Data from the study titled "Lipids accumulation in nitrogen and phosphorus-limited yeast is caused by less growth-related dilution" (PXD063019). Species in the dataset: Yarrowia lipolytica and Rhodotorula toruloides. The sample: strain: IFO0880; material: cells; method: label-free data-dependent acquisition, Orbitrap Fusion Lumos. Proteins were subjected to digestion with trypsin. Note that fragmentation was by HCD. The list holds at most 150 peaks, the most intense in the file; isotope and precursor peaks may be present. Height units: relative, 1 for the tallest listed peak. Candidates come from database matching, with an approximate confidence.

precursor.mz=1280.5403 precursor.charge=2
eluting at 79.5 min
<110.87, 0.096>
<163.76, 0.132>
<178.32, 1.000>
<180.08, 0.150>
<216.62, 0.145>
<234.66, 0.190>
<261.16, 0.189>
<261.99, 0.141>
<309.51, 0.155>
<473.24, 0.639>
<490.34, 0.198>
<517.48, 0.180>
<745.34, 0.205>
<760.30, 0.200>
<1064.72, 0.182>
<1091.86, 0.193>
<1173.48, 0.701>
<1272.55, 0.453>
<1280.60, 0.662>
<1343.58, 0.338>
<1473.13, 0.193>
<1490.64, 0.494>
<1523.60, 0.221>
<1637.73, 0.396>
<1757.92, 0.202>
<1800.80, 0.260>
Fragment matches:
mz,ion
261.16,y2+ +NK
473.24,y4+ +PD
745.34,y7+ +GSQ
1173.48,y10+ +C(nem)AE
1272.55,y11+ +V
1343.58,y12+ +A
1490.64,y13+ +F
1637.73,y14+ +F
1800.80,y15+ +Y
760.30,b7+
Proposed sequence: AMADDQQYFFAVC(nem)AEGSQPDNK
Probability: 90%
Runners-up: nothing close
Modifications: N-ethylmaleimide on C13; Formula: C110H158N28O39S2; Calculated monoisotopic mass: 2559.0682 Da; Mass error: -0.9 ppm; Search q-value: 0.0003; Protein match: DUF967 domain protein (FGENESH: predicted gene_5.27, A0A0K3CHE8); Position in protein: 50-71; Species: Rhodotorula toruloides; Neutral mass: 2559.066 Da; Residues whose order the peaks leave open: A1-Q7, C13-E15, G16-Q18, P19-D20, N21-K22